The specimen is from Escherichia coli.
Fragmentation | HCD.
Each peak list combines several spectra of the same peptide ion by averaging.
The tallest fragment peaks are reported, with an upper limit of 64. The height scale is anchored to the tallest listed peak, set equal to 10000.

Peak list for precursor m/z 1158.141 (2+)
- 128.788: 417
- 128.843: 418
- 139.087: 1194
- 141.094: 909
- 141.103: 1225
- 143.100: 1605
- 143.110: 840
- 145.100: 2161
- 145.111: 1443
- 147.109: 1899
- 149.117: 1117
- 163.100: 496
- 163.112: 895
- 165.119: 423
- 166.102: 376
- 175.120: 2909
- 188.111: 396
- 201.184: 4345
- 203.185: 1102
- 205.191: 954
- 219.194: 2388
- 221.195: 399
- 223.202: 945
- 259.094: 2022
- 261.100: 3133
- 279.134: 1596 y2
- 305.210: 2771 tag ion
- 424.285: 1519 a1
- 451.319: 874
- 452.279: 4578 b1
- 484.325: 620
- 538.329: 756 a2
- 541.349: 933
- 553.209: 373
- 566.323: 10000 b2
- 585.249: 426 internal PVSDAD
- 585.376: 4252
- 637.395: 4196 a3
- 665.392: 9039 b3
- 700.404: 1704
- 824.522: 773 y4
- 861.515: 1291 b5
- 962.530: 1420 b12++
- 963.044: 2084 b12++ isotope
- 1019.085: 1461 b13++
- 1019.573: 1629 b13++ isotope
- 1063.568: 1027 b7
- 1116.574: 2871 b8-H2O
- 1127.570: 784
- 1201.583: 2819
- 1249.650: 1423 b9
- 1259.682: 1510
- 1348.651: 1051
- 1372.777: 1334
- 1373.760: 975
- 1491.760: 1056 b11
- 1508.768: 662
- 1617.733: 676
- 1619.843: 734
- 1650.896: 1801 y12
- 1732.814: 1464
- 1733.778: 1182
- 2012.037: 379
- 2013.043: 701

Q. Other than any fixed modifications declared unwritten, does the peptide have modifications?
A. Yes, it bears an iTRAQ 8-plex tag on the N-terminus and an iTRAQ 8-plex tag on K12.

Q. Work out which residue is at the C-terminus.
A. Tyrosine (Y)

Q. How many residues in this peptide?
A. Residue count: 15.

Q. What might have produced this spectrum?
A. (itraq8)-FNVPVSDADIEK(itraq8)LPY (prob. 99%)

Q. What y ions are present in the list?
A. y2, y4 and y12.